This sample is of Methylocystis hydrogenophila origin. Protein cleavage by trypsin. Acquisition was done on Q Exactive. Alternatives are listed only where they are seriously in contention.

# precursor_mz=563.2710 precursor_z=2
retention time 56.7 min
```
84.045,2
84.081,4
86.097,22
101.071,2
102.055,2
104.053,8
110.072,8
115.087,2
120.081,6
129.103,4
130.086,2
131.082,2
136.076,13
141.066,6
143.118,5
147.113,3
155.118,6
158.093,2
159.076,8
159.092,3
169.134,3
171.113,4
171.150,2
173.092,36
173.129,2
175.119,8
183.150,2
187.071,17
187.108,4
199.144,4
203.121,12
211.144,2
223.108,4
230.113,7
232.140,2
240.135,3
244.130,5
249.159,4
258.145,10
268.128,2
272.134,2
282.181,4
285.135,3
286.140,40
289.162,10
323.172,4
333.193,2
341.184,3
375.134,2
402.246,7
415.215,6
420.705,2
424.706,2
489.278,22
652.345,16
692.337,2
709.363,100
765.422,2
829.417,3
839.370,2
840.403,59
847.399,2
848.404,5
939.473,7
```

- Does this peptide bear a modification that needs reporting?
  Modifications to report: none.

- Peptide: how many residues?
  Peptide length = 11 residues.

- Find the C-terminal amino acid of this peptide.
  The residue is arginine (R).

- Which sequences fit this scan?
  ADVMGYSLGGR
Confidence: 0.99

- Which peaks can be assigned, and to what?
  - 86.10: immonium L/I
- 104.05: immonium M
- 136.08: immonium Y
- 143.12: internal LG-CO
- 158.09: y(1)-NH3
- 159.08: a(2)
- 171.11: internal LG
- 175.12: y(1)
- 187.07: b(2)
- 232.14: y(2)
- 258.15: a(3)
- 268.13: b(3)-H2O
- 272.13: y(3)-NH3
- 286.14: b(3)
- 289.16: y(3)
- 402.25: y(4)
- 420.71: y(8)^2+
- 489.28: y(5)
- 652.35: y(6)
- 692.34: y(7)-NH3
- 709.36: y(7)
- 840.40: y(8)
- 939.47: y(9)

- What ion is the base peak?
  m/z 709.363 is due to y(7), that is, the last 7 residues (GYSLGGR), charge 1+.

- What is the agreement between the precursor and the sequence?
  Expected m/z 563.2715; deviation -0.9 ppm.

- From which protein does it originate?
  Alpha/beta hydrolase (F7D13_12550, A0ABX6EJB1, Methylocystis rosea), residues 98 to 108; the same sequence is also encoded elsewhere (other genes: 1).